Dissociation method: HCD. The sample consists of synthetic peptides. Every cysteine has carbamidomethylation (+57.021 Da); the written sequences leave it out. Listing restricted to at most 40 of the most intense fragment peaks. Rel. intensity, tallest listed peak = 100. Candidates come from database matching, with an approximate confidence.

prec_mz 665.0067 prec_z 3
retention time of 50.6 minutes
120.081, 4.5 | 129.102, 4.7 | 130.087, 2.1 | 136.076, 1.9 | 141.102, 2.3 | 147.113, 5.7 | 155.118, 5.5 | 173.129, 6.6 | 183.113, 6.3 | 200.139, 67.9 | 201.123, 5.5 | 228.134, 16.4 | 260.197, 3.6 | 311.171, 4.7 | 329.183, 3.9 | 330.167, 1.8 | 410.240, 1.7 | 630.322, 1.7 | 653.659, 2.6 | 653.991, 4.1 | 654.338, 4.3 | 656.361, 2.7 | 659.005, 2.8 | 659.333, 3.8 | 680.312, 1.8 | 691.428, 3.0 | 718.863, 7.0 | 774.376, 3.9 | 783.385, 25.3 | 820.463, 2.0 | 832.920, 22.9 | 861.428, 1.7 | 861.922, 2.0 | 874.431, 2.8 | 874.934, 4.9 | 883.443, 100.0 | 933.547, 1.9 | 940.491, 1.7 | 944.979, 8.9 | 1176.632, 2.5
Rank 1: NITVEEMNELERQFLK - 0.99
PTMs: none
Chemical formula: C86H141N23O29S
Monoisotopic mass: 1991.9986 Da
Intensity explained: 90%
Labelled peaks:
* 120.081 = immonium F
* 129.102 = y1-H2O
* 130.087 = y1-NH3
* 147.113 = y1
* 173.129 = internal TV-CO
* 183.113 = internal TV-H2O
* 200.139 = a2
* 201.123 = internal TV
* 228.134 = b2
* 260.197 = y2
* 311.171 = b3-H2O
* 329.183 = b3
* 330.167 = internal TVE
* 410.240 = b4-H2O
* 654.338 = y10(2+)
* 659.005 = precursor-H2O(3+)
* 659.333 = precursor-NH3(3+)
* 691.428 = y5
* 718.863 = y11(2+)
* 774.376 = y12-H2O(2+)
* 783.385 = y12(2+)
* 820.463 = y6
* 832.920 = y13(2+)
* 874.431 = y14-H2O(2+)
* 874.934 = y14-NH3(2+)
* 883.443 = y14(2+)
* 933.547 = y7
* 1176.632 = y9